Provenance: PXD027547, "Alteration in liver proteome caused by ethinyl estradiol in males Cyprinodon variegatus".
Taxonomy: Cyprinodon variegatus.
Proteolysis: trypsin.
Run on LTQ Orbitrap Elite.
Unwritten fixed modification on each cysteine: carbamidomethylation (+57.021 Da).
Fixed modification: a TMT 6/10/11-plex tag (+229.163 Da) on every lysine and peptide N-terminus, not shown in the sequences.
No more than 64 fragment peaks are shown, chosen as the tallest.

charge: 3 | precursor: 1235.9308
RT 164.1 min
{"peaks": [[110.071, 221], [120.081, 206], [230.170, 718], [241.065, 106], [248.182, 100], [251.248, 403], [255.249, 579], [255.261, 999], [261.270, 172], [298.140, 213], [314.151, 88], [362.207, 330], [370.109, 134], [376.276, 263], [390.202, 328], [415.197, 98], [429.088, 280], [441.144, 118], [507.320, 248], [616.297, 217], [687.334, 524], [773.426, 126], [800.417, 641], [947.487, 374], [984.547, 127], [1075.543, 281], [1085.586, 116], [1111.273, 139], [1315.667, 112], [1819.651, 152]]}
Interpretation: CPEALFQPSFLGMESCGIHETTYNSIMK (fairly high)
Modified residues: only the fixed ones; Monoisotopic mass: 3704.7753 Da; Precursor mass error: -1.3 ppm; Explained intensity: 58%; Cleavages seen: 11 of 27; Stretches of unproven order: P2-E3, P8-H19, E20-T21, Y23-I26
Interpreted peaks: 376.28 is y1 +K; 507.32 is y2 +M; 984.55 is y6; 1085.59 is y7 +T; 1315.67 is y9 +ET; 390.20 is b1 +C; 616.30 is b3 +PE; 687.33 is b4 +A; 800.42 is b5 +L; 947.49 is b6 +F; 1075.54 is b7 +Q; 362.21 is a1; 298.14 is PEA internal; 110.07 is immonium H; 120.08 is immonium F; 230.17 is intact tag